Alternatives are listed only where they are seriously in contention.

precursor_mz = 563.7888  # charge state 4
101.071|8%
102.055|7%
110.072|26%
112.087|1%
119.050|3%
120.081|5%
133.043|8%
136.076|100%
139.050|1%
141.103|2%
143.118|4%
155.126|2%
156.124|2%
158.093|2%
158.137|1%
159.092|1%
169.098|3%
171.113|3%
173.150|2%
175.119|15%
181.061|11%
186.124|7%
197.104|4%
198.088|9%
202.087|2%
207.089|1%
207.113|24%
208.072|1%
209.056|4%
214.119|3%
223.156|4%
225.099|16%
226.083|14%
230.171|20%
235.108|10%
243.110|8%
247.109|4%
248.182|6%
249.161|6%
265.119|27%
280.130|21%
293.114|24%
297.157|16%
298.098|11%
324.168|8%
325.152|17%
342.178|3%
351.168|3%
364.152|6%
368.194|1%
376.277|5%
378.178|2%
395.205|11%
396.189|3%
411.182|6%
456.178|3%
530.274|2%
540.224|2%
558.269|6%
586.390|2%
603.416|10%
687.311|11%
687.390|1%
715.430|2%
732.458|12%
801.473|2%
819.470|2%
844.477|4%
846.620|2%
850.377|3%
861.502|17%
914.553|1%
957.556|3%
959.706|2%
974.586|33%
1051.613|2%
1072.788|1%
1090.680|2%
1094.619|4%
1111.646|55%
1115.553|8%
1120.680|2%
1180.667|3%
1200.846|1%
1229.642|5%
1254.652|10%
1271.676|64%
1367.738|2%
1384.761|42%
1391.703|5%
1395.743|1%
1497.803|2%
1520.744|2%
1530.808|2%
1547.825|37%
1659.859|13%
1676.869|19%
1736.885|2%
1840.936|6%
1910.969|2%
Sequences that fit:
* QNVAYEYLC[+57.0215]HLEEAK[+229.1629]R: 0.99
Chemical formula: C96[13C]4H155N26[15N]O30S | Theoretical neutral mass: 2251.1258 Da | Protein's organism: Homo sapiens | Precursor neutral mass: 2251.126 Da | Residues the ladder does not order: Q1-N2, A4-Y5, A14-K15
Marked peaks: 101.071 [a1] | 102.055 [immonium E] | 110.072 [immonium H] | 112.087 [immonium R-NH3] | 133.043 [immonium C(cam)] | 136.076 [immonium Y] | 143.118 [internal VA-CO] | 158.093 [y1-NH3] | 171.113 [internal VA] | 175.119 [y1] | 186.124 [internal NV-CO] | 207.113 [internal AY-CO] | 214.119 [internal NV] | 225.099 [b2-H2O] | 226.083 [b2-NH3] | 230.171 [cleaved tag] | 235.108 [internal AY] | 243.110 [b2] | 265.119 [internal YE-CO] | 293.114 [internal YE] | 298.098 [internal C[+57.0215]H] | 324.168 [b3-H2O] | 325.152 [b3-NH3] | 342.178 [b3] | 364.152 [internal AYE] | 395.205 [b4-H2O] | 396.189 [b4-NH3] | 411.182 [internal LC[+57.0215]H] | 456.178 [internal YEY] | 540.224 [internal C[+57.0215]HLE] | 558.269 [b5-H2O] | 586.390 [y3-NH3] | 603.416 [y3] | 687.311 [b6-H2O] | 687.390 [internal EEAK[+229.1629]] | 715.430 [y4-NH3] | 732.458 [y4] | 844.477 [y5-NH3] | 850.377 [b7-H2O] | 861.502 [y5] | 957.556 [y6-NH3] | 974.586 [y6] | 1094.619 [y7-NH3] | 1111.646 [y7] | 1254.652 [y8-NH3] | 1271.676 [y8] | 1367.738 [y9-NH3] | 1384.761 [y9] | 1530.808 [y10-NH3] | 1547.825 [y10] | 1676.869 [y11] | 1910.969 [y13]

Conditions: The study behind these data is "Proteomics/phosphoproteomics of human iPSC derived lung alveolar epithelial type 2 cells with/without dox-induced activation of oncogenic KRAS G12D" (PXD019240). The specimen is from Homo sapiens. Experimental condition: strain: iPSC line with NKX2-1 GFP and SFTPC tdTomato reporters; material: iPSC-derived alveolar epithelial type 2 cells; genotype: doxycycline-inducible KRAS G12D in AAVS1; extract: whole proteome; tmt mix: doxycycline vs vehicle. Peptides were generated by digestion with trypsin. Instrument | Q Exactive HF-X. Fragment m/z values are singly charged equivalents where a charge could be assigned, and as recorded otherwise.